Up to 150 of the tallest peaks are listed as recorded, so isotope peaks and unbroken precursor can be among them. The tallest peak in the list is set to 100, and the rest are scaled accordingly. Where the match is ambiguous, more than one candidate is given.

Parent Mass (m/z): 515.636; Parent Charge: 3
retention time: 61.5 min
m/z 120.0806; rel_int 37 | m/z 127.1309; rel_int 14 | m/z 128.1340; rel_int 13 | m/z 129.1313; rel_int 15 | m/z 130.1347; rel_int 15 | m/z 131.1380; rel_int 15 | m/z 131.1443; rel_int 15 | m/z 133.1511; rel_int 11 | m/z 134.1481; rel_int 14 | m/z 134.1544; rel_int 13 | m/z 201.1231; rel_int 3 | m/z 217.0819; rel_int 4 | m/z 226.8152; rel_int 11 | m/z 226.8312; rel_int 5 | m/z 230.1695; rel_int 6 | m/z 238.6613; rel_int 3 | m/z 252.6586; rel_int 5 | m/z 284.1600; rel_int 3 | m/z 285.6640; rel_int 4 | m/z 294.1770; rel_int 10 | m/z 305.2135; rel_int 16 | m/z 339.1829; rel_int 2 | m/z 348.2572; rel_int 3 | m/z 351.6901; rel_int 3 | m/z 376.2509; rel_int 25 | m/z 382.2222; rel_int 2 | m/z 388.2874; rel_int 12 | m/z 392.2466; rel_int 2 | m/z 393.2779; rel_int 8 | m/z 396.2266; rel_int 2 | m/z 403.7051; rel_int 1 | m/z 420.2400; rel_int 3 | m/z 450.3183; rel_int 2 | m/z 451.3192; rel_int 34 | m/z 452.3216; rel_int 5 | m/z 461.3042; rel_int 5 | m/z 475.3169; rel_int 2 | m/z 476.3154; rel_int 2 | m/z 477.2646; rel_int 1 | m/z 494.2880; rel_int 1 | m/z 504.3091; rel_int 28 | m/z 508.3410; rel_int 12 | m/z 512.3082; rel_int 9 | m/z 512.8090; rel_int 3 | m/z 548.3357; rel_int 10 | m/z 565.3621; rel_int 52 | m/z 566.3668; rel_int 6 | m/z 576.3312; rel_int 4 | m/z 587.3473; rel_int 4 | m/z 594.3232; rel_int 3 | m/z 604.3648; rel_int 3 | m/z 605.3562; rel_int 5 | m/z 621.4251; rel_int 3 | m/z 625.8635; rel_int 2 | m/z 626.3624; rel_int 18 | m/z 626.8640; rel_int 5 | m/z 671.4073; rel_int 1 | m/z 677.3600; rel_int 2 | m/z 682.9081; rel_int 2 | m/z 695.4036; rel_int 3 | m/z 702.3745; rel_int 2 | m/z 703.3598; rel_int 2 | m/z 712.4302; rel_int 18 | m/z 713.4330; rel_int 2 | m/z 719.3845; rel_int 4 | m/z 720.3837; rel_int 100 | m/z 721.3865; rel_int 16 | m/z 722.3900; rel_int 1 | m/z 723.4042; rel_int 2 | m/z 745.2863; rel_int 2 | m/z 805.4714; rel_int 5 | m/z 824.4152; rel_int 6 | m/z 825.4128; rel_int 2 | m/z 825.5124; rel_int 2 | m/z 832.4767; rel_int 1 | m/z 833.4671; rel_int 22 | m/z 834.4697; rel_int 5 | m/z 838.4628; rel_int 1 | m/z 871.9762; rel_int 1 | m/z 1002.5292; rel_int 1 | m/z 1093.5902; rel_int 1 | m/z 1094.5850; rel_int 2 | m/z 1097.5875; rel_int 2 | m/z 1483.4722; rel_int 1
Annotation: immonium F = 120.0806; reporter = 127.1309; reporter = 128.1340; reporter = 129.1313; reporter = 130.1347; reporter = 131.1380; reporter = 131.1443; reporter = 133.1511; reporter = 134.1481; reporter = 134.1544; internal-TD = 217.0819; tag ion = 305.2135; a1 = 348.2572; b1 = 376.2509; y1 = 451.3192; y1 M+1 = 452.3216; a2 = 476.3154; b2 = 504.3091; y2-NH3 = 548.3357; y2 = 565.3621; y2 M+1 = 566.3668; b3-H2O = 587.3473; b3 = 605.3562; y3-NH3 = 695.4036; b4-H2O = 702.3745; b4-NH3 = 703.3598; y3 = 712.4302; y3 M+1 = 713.4330; b4 = 720.3837; b4 M+1 = 721.3865; b4 M+2 = 722.3900; a5 = 805.4714; y4 = 825.5124; b5 = 833.4671; b5 M+1 = 834.4697; b7 = 1094.5850
Peptide matches:
#1 [+304.2071]-AQTDLFNK[+304.2071]	very strong, 99%
Mods: a TMTpro tag on the N-terminus and a TMTpro tag on K8; Molecular formula: C57[13C]14H115N13[15N]4O20; Share of listed intensity explained: 74%; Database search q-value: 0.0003; Protein match: Uncharacterized protein (Bd1797, Q6MM47); Neutral mass: 1543.886 Da; Order not shown by the fragments: none
Further peaks fit a co-eluting peptide: [+304.2071]-SMATEVIGK[+304.2071]/3 at m/z 515.31, with y2 = 508.3410; b3 = 594.3232; y3 = 621.4251; b5 = 824.4152; b8 = 1093.5902

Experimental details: Organism of origin: Bdellovibrio bacteriovorus HD100. Conditions of this sample: strain: HD100 and K-12 MG1655; material: cell pellet; genotype: wild type; medium: Ca/HEPES buffer. Proteolysis was carried out with trypsin. MS/MS acquired on Orbitrap Fusion Lumos.